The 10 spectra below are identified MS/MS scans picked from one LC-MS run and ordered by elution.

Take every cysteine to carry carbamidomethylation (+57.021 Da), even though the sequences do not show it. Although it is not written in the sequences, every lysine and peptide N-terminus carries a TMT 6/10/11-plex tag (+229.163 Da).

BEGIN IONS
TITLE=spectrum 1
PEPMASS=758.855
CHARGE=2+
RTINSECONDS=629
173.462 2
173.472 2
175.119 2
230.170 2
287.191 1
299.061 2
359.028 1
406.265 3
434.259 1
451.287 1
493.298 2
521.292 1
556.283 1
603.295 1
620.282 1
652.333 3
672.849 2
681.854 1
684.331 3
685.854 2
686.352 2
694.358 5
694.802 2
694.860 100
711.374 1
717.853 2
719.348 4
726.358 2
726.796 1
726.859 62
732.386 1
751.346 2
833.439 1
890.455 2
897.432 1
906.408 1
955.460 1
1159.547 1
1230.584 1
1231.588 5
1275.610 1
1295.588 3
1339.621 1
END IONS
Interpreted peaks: y1 +R (175.119), y6 (620.282), b1 +G (287.191), b2 +F (434.259), b3 +S (521.292), b6 +M[Oxidation]QT (897.432), y6-CH4SO (556.283), b5-CH4SO (732.386), b6-CH4SO (833.439), b7-CH4SO (890.455), a2 (406.265), a3 (493.298), prec-CH4SO++ (726.859), whole tag (230.170)
Proposed sequence: GFSM[Oxidation]QTGPSGM[Oxidation]R, 0.90
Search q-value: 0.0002; Protein match: Hydrolase-like protein (CTHT_0049390, G0SB94); Order not shown by the fragments: M4-T6, G7-M11

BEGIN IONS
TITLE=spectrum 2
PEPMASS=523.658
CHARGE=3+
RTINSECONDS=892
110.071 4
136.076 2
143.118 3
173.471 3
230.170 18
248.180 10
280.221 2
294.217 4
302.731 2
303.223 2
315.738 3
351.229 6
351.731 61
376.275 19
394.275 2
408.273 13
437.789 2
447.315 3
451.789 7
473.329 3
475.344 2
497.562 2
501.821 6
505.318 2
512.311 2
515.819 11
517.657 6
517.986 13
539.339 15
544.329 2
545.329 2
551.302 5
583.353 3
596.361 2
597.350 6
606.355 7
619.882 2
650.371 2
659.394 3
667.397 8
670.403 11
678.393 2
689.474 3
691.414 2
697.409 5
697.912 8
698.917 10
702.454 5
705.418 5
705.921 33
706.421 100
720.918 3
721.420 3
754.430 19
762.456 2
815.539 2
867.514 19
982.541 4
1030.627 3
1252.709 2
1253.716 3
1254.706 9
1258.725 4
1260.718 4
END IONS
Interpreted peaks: y1 +K (376.275), y2 +Y (539.339), y3 +Q (667.397), y4 +S (754.430), y5 +I (867.514), y6 +D (982.541), b1++ +K (294.217), b2 +D (702.454), b2++ (351.731), b3 +I (815.539), b3++ (408.273), b4++ +S (451.789), b5 +Q (1030.627), b5++ (515.819), b6++ +Y (597.350), y3-NH3 (650.371), prec-H2O+++ (517.657), prec-NH3+++ (517.986), immonium Y (136.076), whole tag (230.170)
Proposed sequence: KDISQYK, 0.99
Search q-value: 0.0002; Protein match: peptidylprolyl isomerase (CTHT_0030680, G0S447); Order not shown by the fragments: none

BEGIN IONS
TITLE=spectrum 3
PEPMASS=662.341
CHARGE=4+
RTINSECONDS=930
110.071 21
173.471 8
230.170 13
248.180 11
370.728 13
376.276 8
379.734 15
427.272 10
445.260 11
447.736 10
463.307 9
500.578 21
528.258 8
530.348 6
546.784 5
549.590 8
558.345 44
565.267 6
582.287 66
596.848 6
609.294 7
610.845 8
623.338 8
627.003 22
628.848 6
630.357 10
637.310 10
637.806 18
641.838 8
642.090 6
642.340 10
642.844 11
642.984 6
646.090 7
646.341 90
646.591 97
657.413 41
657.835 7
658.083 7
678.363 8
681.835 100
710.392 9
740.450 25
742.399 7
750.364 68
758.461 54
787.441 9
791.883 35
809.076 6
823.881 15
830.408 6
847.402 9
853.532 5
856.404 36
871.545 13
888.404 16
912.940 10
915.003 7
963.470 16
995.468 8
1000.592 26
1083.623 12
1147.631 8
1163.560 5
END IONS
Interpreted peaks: y1 +K (376.276), y2 +S (463.307), y3 +C (623.338), y5++ +RD (447.736), y8 +PGD (1163.560), y8++ (582.287), y10++ +AQ (681.835), y11++ +H (750.364), y11+++ (500.578), y12++ +M[Oxidation] (823.881), y12+++ (549.590), y13++ +E (888.404), y15++ +TI (995.468), b3 +AGS (445.260), b4 +I (558.345), b5 +V (657.413), b6 +T (758.461), b7 +I (871.545), b8 +E (1000.592), b9 +M[Oxidation] (1147.631), b10++ +H (642.844), b11++ +A (678.363), b12++ +Q (742.399), y9-H2O++ (637.310), y9-NH3++ (637.806), y12-CH4SO++ (791.883), y13-CH4SO++ (856.404), y15-CH4SO++ (963.470), b6-H2O (740.450), b7-H2O (853.532), b9-CH4SO (1083.623), a4 (530.348), prec-CH4SO++++ (646.341), prec-H2O++++ (657.835), prec-NH3++++ (658.083), immonium H (110.071), whole tag (230.170), prec-CH4SO++++ iso1 (646.591)
Proposed sequence: AGSIVTIEM[Oxidation]HAQPGDRDCSK, 0.99
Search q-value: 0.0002; Protein match: lytic cellulose monooxygenase (C4-dehydrogenating) (CTHT_0022130, G0S408); Order not shown by the fragments: A1-S3, P13-D15, R16-D17

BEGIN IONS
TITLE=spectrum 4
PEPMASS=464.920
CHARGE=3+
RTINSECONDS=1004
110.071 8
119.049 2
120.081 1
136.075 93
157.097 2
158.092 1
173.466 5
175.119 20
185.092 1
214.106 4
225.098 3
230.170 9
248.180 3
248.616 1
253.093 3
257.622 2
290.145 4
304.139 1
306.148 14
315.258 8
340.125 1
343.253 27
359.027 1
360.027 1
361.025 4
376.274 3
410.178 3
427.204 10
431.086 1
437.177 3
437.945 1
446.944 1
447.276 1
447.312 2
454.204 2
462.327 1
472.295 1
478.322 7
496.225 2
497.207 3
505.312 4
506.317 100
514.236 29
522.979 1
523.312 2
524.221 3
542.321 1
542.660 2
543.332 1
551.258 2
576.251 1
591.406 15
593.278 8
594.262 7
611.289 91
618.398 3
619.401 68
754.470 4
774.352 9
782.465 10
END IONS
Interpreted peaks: y1 +R (175.119), y2 +D (290.145), y3 +H (427.204), y3++ (214.106), y4 +S (514.236), y4++ (257.622), y5 +P (611.289), y5++ (306.148), y6 +Y (774.352), b1 +I (343.253), b2 +Y (506.317), b3 +I (619.401), b4 +Y (782.465), y1-NH3 (158.092), y3-NH3 (410.178), y4-H2O (496.225), y4-NH3 (497.207), y4-H2O++ (248.616), y5-H2O (593.278), y5-NH3 (594.262), a1 (315.258), a2 (478.322), a3 (591.406), a4 (754.470), int PS-CO (157.097), int PS (185.092), int SH (225.098), int HD (253.093), int SHD (340.125), int PSHD (437.177), immonium H (110.071), immonium Y (136.075), whole tag (230.170)
Proposed sequence: IYIYPSHDR, 0.99
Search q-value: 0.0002; Protein match: Xylosidase-like protein (CTHT_0011440, G0S0W1); Order not shown by the fragments: none

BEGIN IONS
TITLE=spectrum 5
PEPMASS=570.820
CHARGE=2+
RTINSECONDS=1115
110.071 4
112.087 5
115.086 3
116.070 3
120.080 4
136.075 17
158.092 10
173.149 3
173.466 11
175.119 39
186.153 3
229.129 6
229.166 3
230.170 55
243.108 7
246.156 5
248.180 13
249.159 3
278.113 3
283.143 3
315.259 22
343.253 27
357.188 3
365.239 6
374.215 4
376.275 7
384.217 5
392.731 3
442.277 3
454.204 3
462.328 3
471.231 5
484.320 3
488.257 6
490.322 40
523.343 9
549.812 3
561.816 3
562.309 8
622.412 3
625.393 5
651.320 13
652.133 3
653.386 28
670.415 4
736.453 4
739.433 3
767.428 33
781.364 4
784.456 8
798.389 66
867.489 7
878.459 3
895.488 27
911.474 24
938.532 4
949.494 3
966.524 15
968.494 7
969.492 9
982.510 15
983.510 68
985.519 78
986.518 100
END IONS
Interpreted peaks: y1 +R (175.119), y2 +A (246.156), y3 +Q (374.215), y4 +N (488.257), y5 +Y (651.320), y6 +F (798.389), b1 +I (343.253), b2 +F (490.322), b3 +Y (653.386), b4 +N (767.428), b5 +Q (895.488), b6 +A (966.524), y1-NH3 (158.092), y2-NH3 (229.129), y3-NH3 (357.188), y4-NH3 (471.231), y6-NH3 (781.364), b5-NH3 (878.459), b6-NH3 (949.494), a1 (315.259), a2 (462.328), a3 (625.393), a4 (739.433), a5 (867.489), a6 (938.532), prec-H2O++ (561.816), prec-NH3++ (562.309), int NQ (243.108), int YN (278.113), immonium R-NH3 (112.087), immonium F (120.080), immonium Y (136.075), whole tag (230.170)
Proposed sequence: IFYNQAR, 0.99
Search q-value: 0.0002; Protein match: methylcrotonoyl-CoA carboxylase (CTHT_0013320, G0S1E6); Order not shown by the fragments: none

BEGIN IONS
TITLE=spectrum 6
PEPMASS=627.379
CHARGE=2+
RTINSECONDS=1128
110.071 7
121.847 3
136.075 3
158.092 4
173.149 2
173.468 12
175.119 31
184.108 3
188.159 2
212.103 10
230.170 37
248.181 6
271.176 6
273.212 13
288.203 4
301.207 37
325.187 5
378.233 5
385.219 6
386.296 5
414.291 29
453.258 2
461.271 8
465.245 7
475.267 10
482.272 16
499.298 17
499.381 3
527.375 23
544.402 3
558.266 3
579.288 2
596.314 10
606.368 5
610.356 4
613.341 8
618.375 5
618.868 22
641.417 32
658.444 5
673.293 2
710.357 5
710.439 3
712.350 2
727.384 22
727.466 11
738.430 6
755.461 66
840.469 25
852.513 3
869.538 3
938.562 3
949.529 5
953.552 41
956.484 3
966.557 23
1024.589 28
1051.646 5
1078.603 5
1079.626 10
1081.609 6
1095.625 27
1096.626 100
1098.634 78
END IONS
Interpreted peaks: y1 +R (175.119), y2 +L (288.203), y4 +PN (499.298), y5 +N (613.341), y6 +N (727.384), y7 +L (840.469), y8 +L (953.552), b1 +A (301.207), b2 +L (414.291), b3 +L (527.375), b4 +N (641.417), b5 +N (755.461), b6 +P (852.513), b7 +N (966.557), y1-NH3 (158.092), y2-NH3 (271.176), y3-NH3 (385.219), y4-NH3 (482.272), y5-NH3 (596.314), y6-NH3 (710.357), b5-NH3 (738.430), b7-NH3 (949.529), a1 (273.212), a2 (386.296), a3 (499.381), a5 (727.466), a7 (938.562), prec-H2O++ (618.375), prec-NH3++ (618.868), int NP-CO (184.108), int NP (212.103), int PNL (325.187), whole tag (230.170)
Proposed sequence: ALLNNPNLR, 0.99
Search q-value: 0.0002; Protein match: glucan endo-1,3-beta-D-glucosidase (CTHT_0003990, G0RZS2); Order not shown by the fragments: none

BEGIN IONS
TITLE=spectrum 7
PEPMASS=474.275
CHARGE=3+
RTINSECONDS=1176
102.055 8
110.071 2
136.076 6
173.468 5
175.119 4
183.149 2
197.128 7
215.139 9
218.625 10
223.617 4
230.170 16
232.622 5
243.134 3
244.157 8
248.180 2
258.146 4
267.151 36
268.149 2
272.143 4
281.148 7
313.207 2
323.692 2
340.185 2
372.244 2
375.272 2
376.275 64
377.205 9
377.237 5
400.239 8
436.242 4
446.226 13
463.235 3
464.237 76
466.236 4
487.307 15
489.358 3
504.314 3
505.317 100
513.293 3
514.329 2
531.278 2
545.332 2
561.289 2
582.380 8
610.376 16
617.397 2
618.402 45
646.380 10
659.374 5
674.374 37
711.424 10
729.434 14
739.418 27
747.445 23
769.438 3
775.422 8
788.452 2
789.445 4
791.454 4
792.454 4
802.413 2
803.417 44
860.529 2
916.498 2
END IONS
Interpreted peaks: y1 +K (376.275), y2 +E (505.317), y3 +I (618.402), y4 +E (747.445), y5 +L (860.529), b1 +M[Oxidation] (377.205), b2 +S (464.237), b3 +P (561.289), b4 +L (674.374), b5 +E (803.417), b6 +I (916.498), y2-H2O (487.307), y2-H2O++ (244.157), y4-H2O (729.434), b2-CH4SO (400.239), b2-H2O (446.226), b4-CH4SO (610.376), b5-CH4SO (739.418), a2 (436.242), a4 (646.380), a5 (775.422), int LE-CO (215.139), int LE (243.134), int PLE (340.185), immonium E (102.055), whole tag (230.170)
Proposed sequence: M[Oxidation]SPLEIEK, 0.99
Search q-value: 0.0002; Protein match: mitochondrial processing peptidase (CTHT_0055060, G0SBW8); Order not shown by the fragments: none

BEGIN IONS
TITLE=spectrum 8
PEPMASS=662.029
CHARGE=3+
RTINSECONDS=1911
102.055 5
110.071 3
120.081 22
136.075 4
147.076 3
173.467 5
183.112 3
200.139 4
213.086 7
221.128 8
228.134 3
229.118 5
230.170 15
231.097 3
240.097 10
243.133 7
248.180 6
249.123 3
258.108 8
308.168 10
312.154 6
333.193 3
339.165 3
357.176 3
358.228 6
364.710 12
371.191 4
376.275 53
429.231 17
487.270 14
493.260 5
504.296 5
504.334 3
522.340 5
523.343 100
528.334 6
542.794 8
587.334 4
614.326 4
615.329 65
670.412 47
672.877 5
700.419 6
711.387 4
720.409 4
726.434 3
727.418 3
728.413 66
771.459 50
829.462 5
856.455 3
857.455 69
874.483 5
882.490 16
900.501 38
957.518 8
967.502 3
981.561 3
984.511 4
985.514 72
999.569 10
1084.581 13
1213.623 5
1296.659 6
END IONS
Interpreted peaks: y1 +K (376.275), y2 +F (523.343), y3 +F (670.412), y4 +T (771.459), y5 +E (900.501), y6 +V (999.569), b1 +Q (358.228), b2 +E (487.270), b3 +Q (615.329), b4 +L (728.413), b5 +E (857.455), b6 +Q (985.514), b7 +V (1084.581), b8 +E (1213.623), y5-H2O (882.490), y6-H2O (981.561), b4-NH3 (711.387), b6-H2O (967.502), b9-H2O (1296.659), a3 (587.334), a4 (700.419), a5 (829.462), a6 (957.518), int QV-CO (200.139), int ET-H2O (213.086), int TF-CO (221.128), int QV (228.134), int VE (229.118), int ET (231.097), int EQ-H2O (240.097), int LE (243.133), int TF (249.123), int EQ (258.108), int EQV-H2O (339.165), int EQV (357.176), int EQL (371.191), immonium E (102.055), immonium F (120.081), whole tag (230.170)
Proposed sequence: QEQLEQVETFFK, 0.99
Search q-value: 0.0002; Protein match: Aminopeptidase (CTHT_0067310, G0SGR7); Order not shown by the fragments: none

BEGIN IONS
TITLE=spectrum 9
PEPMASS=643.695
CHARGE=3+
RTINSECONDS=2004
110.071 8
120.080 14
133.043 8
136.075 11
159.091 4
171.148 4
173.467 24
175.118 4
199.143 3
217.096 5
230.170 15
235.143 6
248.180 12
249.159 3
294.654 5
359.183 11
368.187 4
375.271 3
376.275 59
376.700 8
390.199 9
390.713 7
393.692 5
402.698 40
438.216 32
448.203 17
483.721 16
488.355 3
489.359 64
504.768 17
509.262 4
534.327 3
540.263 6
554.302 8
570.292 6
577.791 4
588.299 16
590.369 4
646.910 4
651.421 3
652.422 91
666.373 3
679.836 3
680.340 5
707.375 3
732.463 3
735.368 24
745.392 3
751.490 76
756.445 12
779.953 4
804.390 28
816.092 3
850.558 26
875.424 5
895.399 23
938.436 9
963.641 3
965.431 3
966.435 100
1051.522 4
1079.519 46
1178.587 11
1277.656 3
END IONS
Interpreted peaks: y1 +K (376.275), y2 +I (489.359), y3 +Y (652.422), y4 +V (751.490), y5 +V (850.558), y6 +L (963.641), b1 +C (390.199), b3 +PT (588.299), b4 +F (735.368), b5 +C (895.399), b6 +A (966.435), b7 +L (1079.519), b8 +V (1178.587), b9 +V (1277.656), b3-H2O (570.292), a4 (707.375), a6 (938.436), a7 (1051.522), int VV-CO (171.148), int VV (199.143), immonium F (120.080), immonium C(cam) (133.043), immonium Y (136.075), whole tag (230.170)
Proposed sequence: CPTFCALVVYIK, 0.99
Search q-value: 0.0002; Protein match: Glucose-6-phosphate 1-dehydrogenase (CTHT_0057650, G0SCL4); Order not shown by the fragments: P2-T3

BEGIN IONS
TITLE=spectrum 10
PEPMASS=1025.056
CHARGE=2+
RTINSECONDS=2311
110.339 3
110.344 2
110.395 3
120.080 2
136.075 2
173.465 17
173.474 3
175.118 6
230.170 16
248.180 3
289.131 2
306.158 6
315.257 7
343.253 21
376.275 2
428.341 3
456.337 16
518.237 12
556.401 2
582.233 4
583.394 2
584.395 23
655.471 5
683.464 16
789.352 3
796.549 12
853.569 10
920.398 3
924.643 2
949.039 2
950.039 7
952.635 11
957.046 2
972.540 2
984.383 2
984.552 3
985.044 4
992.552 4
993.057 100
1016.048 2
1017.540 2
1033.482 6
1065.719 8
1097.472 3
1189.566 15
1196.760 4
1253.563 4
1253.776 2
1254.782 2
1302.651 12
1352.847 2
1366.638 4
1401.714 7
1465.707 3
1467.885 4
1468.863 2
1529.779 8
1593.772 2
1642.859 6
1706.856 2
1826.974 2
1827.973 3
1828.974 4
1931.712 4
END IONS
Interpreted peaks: y1 +R (175.118), y2 +M (306.158), y4 +M[Oxidation]E (582.233), y8 (984.383), y9 +L (1097.472), y11 +GV (1253.563), y12 +L (1366.638), y13 +V (1465.707), y14 +Q (1593.772), y15 +I (1706.856), b1 +L (343.253), b2 +I (456.337), b3 +Q (584.395), b4 +V (683.464), b5 +L (796.549), b6 +G (853.569), b7 +V (952.635), b8 +L (1065.719), b9 +M (1196.760), b10 +G (1253.776), b11 +V (1352.847), b12 +D (1467.885), y2-NH3 (289.131), y4-CH4SO (518.237), y7-CH4SO (789.352), y8-CH4SO (920.398), y9-CH4SO (1033.482), y11-CH4SO (1189.566), y12-CH4SO (1302.651), y13-CH4SO (1401.714), y14-CH4SO (1529.779), y15-CH4SO (1642.859), a1 (315.257), a2 (428.341), a3 (556.401), a4 (655.471), a7 (924.643), prec-CH4SO++ (993.057), prec-H2O++ (1016.048), whole tag (230.170), b10 iso1 (1254.782)
Proposed sequence: LIQVLGVLMGVDM[Oxidation]EMR, 0.98
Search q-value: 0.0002; Protein match: Putative heat shock protein (CTHT_0055270, G0SBY8); Order not shown by the fragments: M13-E14

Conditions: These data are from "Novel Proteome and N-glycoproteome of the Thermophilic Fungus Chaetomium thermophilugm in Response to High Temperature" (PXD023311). Organism: Thermochaetoides thermophila. Sample conditions: strain: CGMCC 3.17990; material: mycelium; medium: CCM medium; time: 3 days growth; temperature: 30, 50 and 55 °C mixed in one TMT set; fraction: 15. Enzymatic digestion was performed using trypsin. Instrument and fragmentation method: Q Exactive Plus, HCD.